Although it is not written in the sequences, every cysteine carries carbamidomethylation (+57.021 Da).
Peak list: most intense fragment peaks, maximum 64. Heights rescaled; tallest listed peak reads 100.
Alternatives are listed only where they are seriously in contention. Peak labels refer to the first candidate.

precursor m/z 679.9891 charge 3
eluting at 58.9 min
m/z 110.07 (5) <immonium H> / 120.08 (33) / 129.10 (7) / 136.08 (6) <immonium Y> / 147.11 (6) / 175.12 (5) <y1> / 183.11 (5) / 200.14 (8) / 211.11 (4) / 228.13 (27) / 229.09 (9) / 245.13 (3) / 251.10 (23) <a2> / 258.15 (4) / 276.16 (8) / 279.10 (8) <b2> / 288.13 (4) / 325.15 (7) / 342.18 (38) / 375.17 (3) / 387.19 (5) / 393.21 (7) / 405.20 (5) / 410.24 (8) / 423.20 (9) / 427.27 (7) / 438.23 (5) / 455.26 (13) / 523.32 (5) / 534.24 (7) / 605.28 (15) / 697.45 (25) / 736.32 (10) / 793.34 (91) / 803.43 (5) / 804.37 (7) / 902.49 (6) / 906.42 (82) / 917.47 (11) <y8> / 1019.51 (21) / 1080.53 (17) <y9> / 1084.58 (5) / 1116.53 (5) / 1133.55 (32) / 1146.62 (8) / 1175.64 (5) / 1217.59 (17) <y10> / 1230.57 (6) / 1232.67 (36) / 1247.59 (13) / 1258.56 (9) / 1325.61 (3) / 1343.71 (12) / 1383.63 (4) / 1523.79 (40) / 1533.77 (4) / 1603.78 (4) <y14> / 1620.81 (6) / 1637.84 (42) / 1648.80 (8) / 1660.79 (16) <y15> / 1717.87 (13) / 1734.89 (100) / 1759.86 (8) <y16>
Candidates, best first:
1) DYVGADSLHYLSEEGVQR (fairly high, 90%)
Calculated monoisotopic mass: 2036.9439 Da
Precursor mass error: +0.7 ppm
Explained intensity: 12%
Bond coverage: 7 of 17
Neutral mass: 2036.945 Da
Residues the ladder does not order: D1-Y2, A5-L8, L11-Q17
Another precursor seems to contribute: INNLLGMAEEEK [z=2] - y1 147.11, b2 228.13, y2 276.16, b3 342.18, y3 405.20, b4 455.26, y4 534.24, y5 605.28, y6 736.32, y7 793.34, y8 906.42, y9 1019.51, y10 1133.55, y11 1247.59

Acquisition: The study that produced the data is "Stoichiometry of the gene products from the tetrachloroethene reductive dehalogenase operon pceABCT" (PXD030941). The digestion used trypsin. Spectra were acquired on Orbitrap Exploris 480.